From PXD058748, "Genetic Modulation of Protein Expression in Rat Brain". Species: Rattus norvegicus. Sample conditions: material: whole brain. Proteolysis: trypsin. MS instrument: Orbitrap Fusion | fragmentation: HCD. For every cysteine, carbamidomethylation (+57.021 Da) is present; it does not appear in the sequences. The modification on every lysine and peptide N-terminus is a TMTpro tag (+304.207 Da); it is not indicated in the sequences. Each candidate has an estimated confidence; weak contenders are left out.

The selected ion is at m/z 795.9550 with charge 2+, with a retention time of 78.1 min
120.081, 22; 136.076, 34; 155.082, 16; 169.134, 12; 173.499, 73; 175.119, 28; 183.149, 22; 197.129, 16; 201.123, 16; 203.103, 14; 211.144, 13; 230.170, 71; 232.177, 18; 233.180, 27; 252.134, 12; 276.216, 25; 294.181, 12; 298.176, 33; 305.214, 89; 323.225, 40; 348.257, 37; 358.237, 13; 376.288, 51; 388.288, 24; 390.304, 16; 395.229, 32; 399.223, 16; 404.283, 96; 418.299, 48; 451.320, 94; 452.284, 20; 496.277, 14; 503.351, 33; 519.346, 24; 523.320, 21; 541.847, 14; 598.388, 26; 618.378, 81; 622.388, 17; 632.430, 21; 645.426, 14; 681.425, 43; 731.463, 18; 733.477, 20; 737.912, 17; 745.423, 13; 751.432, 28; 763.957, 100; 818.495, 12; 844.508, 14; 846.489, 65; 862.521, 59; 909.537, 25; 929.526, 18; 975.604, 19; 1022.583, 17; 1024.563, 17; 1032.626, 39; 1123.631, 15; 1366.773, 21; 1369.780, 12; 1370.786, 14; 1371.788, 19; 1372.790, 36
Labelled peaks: y_1 +K 451.320, y_2 +F 598.388, y_3 +M[Oxidation] 745.423, b_1 +V 404.283, b_2 +V 503.351, b_3 +D 618.378, b_4 +L 731.463, b_5 +D 846.489, y_3-CH4SO 681.425, y_5-CH4SO 909.537, y_6-CH4SO 1024.563, y_7-CH4SO 1123.631, b_6-CH4SO 929.526, a_1 376.288, a_5 818.495, precursor-CH4SO^2+ 763.957, imm(F) 120.081, whole tag 305.214
Peptide candidates:
  VVDLDM[Oxidation]FK | 99%
Modified residues: oxidation on M6
Chemical formula: C60[13C]14H121N11[15N]4O20S
Intensity explained: 42%
Residues whose order the peaks leave open: none